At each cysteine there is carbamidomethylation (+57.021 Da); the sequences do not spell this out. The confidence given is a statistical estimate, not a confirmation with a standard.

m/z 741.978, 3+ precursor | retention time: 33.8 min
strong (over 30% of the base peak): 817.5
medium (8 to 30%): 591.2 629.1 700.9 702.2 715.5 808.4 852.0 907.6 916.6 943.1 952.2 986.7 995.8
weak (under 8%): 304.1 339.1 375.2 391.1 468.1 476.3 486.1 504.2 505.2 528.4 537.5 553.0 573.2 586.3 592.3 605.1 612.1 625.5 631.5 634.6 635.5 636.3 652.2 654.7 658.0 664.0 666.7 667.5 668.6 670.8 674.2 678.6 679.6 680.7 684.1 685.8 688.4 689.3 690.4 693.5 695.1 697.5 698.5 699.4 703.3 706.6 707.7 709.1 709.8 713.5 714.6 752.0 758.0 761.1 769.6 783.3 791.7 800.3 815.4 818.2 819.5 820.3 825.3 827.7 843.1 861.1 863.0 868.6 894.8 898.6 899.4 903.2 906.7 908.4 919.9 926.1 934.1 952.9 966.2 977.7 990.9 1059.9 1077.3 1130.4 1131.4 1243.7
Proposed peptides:
1) M(ox)QDIPEETESRDGEPTASES (high)
Mods: oxidation on M1
Calculated mass: 2222.9121 Da
Matched intensity: 52%
Backbone bonds with an ion: 6 of 19
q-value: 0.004
Residues the ladder does not order: M1-D3, P5-E14, P15-T16, E19-S20
Fragment matches: 391.1 b3, 504.2 b4, 505.2 b4 M+1, 591.2 y6, 592.3 y6 M+1, 702.2 y7-H2O or a6, 715.5 b12-H2O^2, 808.4 b14-H2O^2, 817.5 b14^2, 852.0 y16-H2O^2, 861.1 y16^2, 907.6 b16-H2O^2, 916.6 b16^2, 943.1 b17-H2O^2, 952.2 b17^2, 986.7 b18-H2O^2, 995.8 b18^2

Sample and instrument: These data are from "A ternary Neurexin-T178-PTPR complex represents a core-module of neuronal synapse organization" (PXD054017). Organisms in this study: Mus musculus and Rattus norvegicus. Sample details: material: brain membrane fraction; genotype: NRX3 knockout; treatment: affinity purification with anti-NRX3; method: Orbitrap Elite, CID top10. Peptides were produced with trypsin as the protease. The spectra were recorded with CID fragmentation. The fragment scans are low resolution (about ±0.5 m/z).